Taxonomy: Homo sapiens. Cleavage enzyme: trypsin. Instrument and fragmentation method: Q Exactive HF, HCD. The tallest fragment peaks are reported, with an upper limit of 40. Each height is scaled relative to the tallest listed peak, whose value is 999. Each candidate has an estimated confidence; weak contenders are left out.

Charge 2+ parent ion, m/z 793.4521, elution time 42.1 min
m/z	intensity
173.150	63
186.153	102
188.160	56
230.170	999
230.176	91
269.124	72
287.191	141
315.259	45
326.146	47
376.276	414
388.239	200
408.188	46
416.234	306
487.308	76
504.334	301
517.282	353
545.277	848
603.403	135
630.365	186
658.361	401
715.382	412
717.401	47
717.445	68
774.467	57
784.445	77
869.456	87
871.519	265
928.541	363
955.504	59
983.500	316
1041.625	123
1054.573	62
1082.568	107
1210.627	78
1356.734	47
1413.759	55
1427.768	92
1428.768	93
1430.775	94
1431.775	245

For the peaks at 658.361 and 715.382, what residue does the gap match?
A gap of 57.021 fits glycine (G), residue mass 57.021.

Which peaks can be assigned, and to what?
230.17 tag ion | 269.12 PGN internal | 287.19 b1 | 326.15 GPGN internal | 376.28 y1 | 388.24 a2 | 416.23 b2 | 487.31 y2-NH3 | 504.33 y2 | 517.28 a3 | 545.28 b3 | 603.40 y3 | 630.37 a4 | 658.36 b4 | 715.38 b5 | 717.45 y4 | 774.47 y5 | 784.45 prec-H2O²⁺ | 869.46 b7 | 871.52 y6 | 928.54 y7 | 955.50 a8 | 983.50 b8 | 1041.63 y8 | 1054.57 a9 | 1082.57 b9 | 1210.63 b10

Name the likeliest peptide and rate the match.
- [TMT6plex]-GEELGPGNVQK[TMT6plex] [0.99]

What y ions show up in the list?
y1, y2, y3, y4, y5, y6, y7 and y8.

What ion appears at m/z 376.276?
Peak at m/z 376.276, assigned y1: the last residue (K), charge 1+.

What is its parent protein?
Mitochondrial carrier homolog 2 (MTCH2, Q9Y6C9), residues 101 to 111.